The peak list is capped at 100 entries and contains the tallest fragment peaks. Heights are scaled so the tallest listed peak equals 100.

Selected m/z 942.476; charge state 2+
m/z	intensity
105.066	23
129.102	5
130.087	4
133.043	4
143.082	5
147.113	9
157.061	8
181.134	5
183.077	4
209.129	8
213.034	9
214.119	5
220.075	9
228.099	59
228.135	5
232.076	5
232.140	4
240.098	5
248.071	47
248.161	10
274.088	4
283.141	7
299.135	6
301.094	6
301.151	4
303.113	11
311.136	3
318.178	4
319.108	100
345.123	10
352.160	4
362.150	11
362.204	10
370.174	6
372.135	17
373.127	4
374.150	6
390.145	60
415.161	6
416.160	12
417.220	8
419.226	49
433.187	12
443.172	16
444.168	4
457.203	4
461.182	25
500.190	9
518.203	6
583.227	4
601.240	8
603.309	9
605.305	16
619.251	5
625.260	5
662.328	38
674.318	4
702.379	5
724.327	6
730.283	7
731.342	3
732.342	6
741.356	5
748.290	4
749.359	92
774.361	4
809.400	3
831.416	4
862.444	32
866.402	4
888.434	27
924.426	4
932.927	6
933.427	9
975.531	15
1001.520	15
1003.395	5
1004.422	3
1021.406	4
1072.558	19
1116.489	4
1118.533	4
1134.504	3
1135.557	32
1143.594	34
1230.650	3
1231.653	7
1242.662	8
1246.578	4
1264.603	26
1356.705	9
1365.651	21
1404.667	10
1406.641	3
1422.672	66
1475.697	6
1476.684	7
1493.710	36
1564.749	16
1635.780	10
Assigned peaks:
| m/z | ion |
|---|---|
| 232.140 | y2 +GR |
| 417.220 | y5 +GGA |
| 831.416 | y8 +EVW |
| 888.434 | y9 +G |
| 1001.520 | y10 +L |
| 1072.558 | y11 +A |
| 1143.594 | y12 +A |
| 1242.662 | y13 +V |
| 1356.705 | y14 +N |
| 228.135 | b2 +IN |
| 457.203 | b4 +ND |
| 741.356 | b7 +ANV |
| 625.260 | b6-17 |
| 724.327 | b7-17 |
| 866.402 | b9-17 |
| 1564.749 | b16-17 |
| 1635.780 | b17-17 |
Best hit: INNDANVAALGEVWGGAGR (confidence 0.99)
Modifications: none | Share of listed intensity explained: 14% | Backbone bonds with an ion: 11 of 18 | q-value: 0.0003 | Observed mass: 1882.937 Da | Stretches of unproven order: I1-N2, N3-D4, E12-W14, G15-A17, G18-R19
Likely co-fragmented peptide: SC[Carbamidomethyl]AAAGTEC[Carbamidomethyl]LISGWGNTK, charge 2, m/z 941.93; its peaks: y1 147.113, b2 248.071, y2 248.161, b3 319.108, y3 362.204, b4 390.145, y4 419.226, b5 461.182, b6 518.203, y5 605.305, b7 619.251, y6 662.328, b8 748.290, y7 749.359, y8 862.444, y9 975.531, b10 1021.406, y10 1135.557, y11 1264.603, y12 1365.651, y13 1422.672, y14 1493.710

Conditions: Sample: Cohnella sp. Experimental condition: strain: 56 VKM B-36720; genome: JAZDQE000000000; material: culture supernatant (secretome); extract: in-gel tryptic digest. Protein cleavage by trypsin. Instrument: Q Exactive HF (fragmentation by HCD).